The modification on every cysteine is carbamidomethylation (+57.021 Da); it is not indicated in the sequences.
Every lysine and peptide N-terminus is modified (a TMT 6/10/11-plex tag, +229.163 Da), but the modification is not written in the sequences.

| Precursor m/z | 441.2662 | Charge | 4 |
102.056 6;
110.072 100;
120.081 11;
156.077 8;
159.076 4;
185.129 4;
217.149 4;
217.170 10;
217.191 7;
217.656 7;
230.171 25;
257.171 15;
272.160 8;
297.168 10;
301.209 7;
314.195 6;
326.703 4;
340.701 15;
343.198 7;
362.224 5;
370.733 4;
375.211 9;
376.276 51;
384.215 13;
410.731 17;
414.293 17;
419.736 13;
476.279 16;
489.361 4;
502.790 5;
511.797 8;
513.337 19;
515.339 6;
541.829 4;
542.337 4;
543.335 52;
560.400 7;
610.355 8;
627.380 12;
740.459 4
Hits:
- ALEHSALAINHK, 99%
PTMs: only the fixed ones
Elemental formula: C73[13C]8H134N20[15N]2O21
Explained intensity: 86%
Bonds covered: 11 of 11
Observed mass: 1761.036 Da
Fragment ions:
102.056 6 <Imm-E>;
110.072 100 <Imm-H>;
120.081 11 <?>;
156.077 8 <?>;
159.076 4 <internal SA>;
185.129 4 <internal AL>;
217.149 4 <?>;
217.170 10 <?>;
217.191 7 <?>;
217.656 7 <?>;
230.171 25 <whole tag>;
257.171 15 <y2^2>;
272.160 8 <internal SAL>;
297.168 10 <?>;
301.209 7 <b1>;
314.195 6 <y3^2>;
326.703 4 <?>;
340.701 15 <b4^2>;
343.198 7 <internal SALA>;
362.224 5 <y4-NH3^2>;
370.733 4 <y4^2>;
375.211 9 <b5-H2O^2>;
376.276 51 <y1>;
384.215 13 <b5^2>;
410.731 17 <b6-H2O^2>;
414.293 17 <b2>;
419.736 13 <b6^2>;
476.279 16 <b7^2>;
489.361 4 <?>;
502.790 5 <b8-H2O^2>;
511.797 8 <b8^2>;
513.337 19 <y2>;
515.339 6 <a3>;
541.829 4 <y8^2>;
542.337 4 <?>;
543.335 52 <b3>;
560.400 7 <?>;
610.355 8 <y9^2>;
627.380 12 <y3>;
740.459 4 <y4>

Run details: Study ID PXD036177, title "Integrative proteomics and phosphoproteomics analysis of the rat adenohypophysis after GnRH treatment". Sample: Rattus norvegicus. Conditions of this sample: material: adenohypophysis; multiplexed conditions: negative control and GnRH (gonadorelin) treated. Proteins were digested with trypsin. Run on Q Exactive HF, fragmented with HCD.